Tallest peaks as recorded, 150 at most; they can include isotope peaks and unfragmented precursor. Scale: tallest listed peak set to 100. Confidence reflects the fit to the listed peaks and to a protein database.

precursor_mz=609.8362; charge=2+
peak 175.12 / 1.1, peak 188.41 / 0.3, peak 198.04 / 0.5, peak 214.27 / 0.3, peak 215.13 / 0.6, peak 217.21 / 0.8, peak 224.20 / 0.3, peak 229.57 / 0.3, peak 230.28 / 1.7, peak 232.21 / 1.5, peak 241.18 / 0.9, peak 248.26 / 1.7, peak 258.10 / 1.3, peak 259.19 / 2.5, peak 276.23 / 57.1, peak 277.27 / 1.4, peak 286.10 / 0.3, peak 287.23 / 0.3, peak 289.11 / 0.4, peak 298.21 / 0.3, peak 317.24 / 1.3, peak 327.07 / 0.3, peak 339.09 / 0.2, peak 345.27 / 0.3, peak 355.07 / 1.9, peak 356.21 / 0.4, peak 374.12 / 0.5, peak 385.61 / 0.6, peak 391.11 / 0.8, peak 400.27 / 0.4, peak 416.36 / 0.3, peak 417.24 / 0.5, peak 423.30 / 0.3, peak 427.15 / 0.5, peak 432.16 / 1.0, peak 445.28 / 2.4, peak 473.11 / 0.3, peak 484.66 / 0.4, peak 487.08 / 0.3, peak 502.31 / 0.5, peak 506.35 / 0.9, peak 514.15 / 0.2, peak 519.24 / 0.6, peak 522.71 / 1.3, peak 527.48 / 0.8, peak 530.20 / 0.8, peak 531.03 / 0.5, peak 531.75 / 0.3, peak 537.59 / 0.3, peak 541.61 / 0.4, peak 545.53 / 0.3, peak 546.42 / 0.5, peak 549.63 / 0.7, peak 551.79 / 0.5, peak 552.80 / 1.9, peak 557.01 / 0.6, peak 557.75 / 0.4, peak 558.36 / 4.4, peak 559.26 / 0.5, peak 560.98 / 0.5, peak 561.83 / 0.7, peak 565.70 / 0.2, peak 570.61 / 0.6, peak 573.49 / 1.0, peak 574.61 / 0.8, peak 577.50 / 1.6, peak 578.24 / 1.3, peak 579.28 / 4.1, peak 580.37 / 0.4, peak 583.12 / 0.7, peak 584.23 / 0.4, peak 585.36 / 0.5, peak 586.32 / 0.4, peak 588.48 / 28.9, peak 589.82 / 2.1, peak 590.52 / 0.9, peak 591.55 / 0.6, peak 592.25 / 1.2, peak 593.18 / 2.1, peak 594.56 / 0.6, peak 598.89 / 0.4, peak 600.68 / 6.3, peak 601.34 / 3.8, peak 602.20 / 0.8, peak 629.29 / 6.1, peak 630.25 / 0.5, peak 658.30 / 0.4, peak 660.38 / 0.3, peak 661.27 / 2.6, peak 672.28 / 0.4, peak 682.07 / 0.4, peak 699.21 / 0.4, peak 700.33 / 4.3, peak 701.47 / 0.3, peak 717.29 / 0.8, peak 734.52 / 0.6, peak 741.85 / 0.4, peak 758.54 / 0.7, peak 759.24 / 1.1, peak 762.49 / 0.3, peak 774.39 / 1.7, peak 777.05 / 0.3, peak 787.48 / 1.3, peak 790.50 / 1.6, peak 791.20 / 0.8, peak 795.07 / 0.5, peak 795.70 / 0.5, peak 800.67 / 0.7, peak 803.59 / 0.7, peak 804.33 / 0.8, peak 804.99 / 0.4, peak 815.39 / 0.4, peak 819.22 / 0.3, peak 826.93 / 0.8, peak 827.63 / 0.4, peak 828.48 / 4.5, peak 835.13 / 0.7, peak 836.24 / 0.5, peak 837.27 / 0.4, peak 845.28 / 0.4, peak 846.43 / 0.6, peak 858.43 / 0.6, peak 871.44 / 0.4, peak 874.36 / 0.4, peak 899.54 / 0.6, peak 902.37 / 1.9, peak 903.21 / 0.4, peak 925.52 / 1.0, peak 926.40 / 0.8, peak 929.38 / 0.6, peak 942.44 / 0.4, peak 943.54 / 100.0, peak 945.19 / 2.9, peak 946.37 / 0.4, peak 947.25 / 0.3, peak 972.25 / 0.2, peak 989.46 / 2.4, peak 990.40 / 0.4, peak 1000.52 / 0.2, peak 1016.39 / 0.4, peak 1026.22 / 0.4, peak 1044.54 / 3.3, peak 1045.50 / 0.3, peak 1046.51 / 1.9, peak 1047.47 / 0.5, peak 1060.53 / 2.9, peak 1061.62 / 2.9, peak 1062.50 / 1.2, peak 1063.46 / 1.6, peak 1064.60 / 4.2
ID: [TMT6plex]-SQLAAQDTR (high, 99%)
Modified residues: a TMT 6/10/11-plex tag on the N-terminus
Elemental formula: C47[13C]4H88N15[15N]O18
Monoisotopic mass: 1217.6567 Da
Backbone bonds with an ion: 7 of 8
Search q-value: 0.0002
Protein: Right handed beta helix domain-containing protein (PAPYR_5482, A0ABQ8ULA3)
Protein's organism: Paratrimastix pyriformis
Peaks accounted for:
y2+	276.23
y6+	661.27
b2+	445.28
b3+	558.36
b4+	629.29
b5+	700.33
b6+	828.48
b7+	943.54
b8+	1044.54
y2-NH3+	259.19
b3+ M+1	559.26
b4+ M+1	630.25
b5+ M+1	701.47
b8+ M+1	1045.50

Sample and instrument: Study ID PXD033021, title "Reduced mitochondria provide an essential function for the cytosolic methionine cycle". The sample under study is from Paratrimastix pyriformis. Sample conditions: material: cells; tmt channels: differential centrifugation subcellular fractions (LOPIT). Proteolysis: trypsin. The measurements used Orbitrap Fusion as the mass spectrometer and CID for fragmentation. Fragment masses are of low resolution, good to about 0.5 m/z.